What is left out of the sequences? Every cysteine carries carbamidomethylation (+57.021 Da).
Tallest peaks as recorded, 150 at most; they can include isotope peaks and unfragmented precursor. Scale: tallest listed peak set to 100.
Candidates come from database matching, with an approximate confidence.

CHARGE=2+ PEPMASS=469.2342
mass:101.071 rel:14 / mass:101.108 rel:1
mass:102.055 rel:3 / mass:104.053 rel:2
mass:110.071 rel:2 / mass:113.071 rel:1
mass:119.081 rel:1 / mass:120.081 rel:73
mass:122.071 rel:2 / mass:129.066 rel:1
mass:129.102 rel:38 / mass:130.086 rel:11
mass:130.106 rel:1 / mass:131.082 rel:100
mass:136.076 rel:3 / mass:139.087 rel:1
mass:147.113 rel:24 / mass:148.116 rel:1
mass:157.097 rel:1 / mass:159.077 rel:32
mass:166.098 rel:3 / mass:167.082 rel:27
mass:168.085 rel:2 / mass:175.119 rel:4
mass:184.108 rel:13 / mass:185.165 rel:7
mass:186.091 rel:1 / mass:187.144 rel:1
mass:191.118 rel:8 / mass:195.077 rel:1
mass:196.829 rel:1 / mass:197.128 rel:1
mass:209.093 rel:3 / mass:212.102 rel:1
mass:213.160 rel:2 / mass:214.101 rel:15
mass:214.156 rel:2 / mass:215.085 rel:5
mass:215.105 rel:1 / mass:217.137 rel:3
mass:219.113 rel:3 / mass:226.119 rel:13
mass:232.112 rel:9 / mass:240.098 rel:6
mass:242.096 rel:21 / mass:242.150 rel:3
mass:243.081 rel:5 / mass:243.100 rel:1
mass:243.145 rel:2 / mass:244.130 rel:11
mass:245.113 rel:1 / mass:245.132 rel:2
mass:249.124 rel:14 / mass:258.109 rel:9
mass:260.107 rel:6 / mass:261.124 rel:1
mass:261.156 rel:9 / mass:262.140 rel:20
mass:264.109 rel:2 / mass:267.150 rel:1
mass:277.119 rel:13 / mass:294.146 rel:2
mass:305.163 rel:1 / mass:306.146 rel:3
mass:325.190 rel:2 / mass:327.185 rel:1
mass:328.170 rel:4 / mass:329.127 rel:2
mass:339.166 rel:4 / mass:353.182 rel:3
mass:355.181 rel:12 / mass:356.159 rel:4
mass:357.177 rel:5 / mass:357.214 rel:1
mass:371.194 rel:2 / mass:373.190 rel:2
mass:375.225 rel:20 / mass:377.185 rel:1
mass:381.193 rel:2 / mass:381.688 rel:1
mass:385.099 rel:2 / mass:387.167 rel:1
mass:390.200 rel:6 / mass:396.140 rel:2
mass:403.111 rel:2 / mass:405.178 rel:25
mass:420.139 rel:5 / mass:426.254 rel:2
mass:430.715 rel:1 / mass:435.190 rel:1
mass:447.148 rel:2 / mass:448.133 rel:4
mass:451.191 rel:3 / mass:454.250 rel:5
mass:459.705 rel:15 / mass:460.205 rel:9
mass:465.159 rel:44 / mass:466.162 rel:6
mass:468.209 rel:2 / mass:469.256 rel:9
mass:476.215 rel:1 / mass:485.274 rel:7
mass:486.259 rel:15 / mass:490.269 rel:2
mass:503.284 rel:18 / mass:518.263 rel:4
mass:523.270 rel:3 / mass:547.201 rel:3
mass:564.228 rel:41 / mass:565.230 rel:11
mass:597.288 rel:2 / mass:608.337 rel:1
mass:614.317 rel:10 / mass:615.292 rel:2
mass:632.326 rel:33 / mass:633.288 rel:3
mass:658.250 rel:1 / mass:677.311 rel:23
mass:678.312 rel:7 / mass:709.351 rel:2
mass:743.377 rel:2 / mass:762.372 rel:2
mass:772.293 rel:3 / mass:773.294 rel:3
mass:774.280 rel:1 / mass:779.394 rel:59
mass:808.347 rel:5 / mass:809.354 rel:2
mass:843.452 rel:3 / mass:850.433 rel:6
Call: SAFEQLDK
Posterior probability: 99%
Calculated mass: 936.4553 Da
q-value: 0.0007
Order not fixed by the main ion series: none
Assigned peaks: y1 (147.113), y2 (262.140), y3 (375.225), y4 (503.284), y5 (632.326), y6 (779.394), y6++ (390.200), y7 (850.433), b2 (159.077), b3 (306.146), b4 (435.190), y1-H2O (129.102), y1-NH3 (130.086), y2-H2O (244.130), y2-NH3 (245.113), y3-H2O (357.214), y4-H2O (485.274), y4-NH3 (486.259), y5-H2O (614.317), y6-NH3 (762.372), y6-H2O++ (381.193), y6-NH3++ (381.688), a2 (131.082), int. AF-CO (191.118), int. QL-CO (214.156), int. AF (219.113), int. EQ-H2O (240.098), int. QL (242.150), int. FE-CO (249.124), int. EQ (258.109), int. FE (277.119), int. EQL-H2O (353.182), int. QLD (357.177), int. EQL (371.194), int. FEQ-H2O (387.167), int. FEQ (405.178), int. AFEQ (476.215), int. FEQL (518.263), Imm-Q (101.071), Imm-K (101.108), Imm-E (102.055), Imm-F (120.081), y1-H2O isotope (130.106), y1 isotope (148.116), y2-H2O isotope (245.132)

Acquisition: The sample: organism: Blastocrithidia nonstop; strain: p57; material: cells; extract: tryptic peptides (FASP). Digestion: trypsin. For these measurements the instrument was LTQ Orbitrap Elite and fragmentation was done by HCD.